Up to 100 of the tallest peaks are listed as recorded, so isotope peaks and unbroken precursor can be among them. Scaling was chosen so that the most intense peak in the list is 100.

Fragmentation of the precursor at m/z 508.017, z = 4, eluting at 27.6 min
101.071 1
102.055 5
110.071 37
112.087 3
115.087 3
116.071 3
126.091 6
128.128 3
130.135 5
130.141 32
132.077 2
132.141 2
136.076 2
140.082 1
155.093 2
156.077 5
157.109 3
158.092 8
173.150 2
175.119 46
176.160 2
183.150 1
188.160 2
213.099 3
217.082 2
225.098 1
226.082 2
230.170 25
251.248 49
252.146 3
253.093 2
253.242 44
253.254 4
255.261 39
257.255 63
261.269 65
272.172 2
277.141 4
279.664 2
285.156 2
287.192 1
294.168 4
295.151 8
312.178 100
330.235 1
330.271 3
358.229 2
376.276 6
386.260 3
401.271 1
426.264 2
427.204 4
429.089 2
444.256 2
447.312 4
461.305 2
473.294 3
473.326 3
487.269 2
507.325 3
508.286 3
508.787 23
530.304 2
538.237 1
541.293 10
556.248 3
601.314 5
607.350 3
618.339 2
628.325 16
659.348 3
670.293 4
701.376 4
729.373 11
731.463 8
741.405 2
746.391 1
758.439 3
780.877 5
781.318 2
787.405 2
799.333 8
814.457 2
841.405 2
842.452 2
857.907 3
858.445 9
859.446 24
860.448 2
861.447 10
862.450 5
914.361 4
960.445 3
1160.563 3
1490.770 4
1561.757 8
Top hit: [TMT6plex]-GRDSIK[TMT6plex]DENEDHR
Posterior probability: 99%
PTMs: a TMT 6/10/11-plex tag on the N-terminus and a TMT 6/10/11-plex tag on K6; Chemical formula: C77[13C]8H139N25[15N]2O30; Calculated mass: 2028.0390 Da; Explained intensity: 43%; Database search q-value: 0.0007; Protein's organism: Mytilus galloprovincialis
Peak assignments:
102.055,imm. E
110.071,imm. H
112.087,imm. R-NH3
128.128,reporter
130.135,reporter
130.141,reporter
157.109,y(1)-H2O
158.092,y(1)-NH3
175.119,y(1)
230.170,tag ion
279.664,b(3)^2
287.192,b(1)
294.168,y(2)-H2O
295.151,y(2)-NH3
312.178,y(2)
426.264,b(2)-NH3
427.204,y(3)
538.237,y(4)-H2O
541.293,b(3)-NH3
556.248,y(4)
607.350,b(7)-NH3^2
628.325,b(4)-NH3
670.293,y(5)
741.405,b(5)-NH3
758.439,b(5)
781.318,y(6)-H2O
799.333,y(6)
859.446,b(11)^2
914.361,y(7)

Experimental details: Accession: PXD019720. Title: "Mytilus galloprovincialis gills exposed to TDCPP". The sample is from Mytilus galloprovincialis. Sample details: run type: fraction series; material: gills; mixed conditions: control, solvent control (acetone) and TDCPP 10 µg/L at 7 and 28 days; extract: high pH reversed-phase peptide fraction; fraction: fraction 1. Protease for the digest: trypsin. The instrument used was LTQ Orbitrap Elite.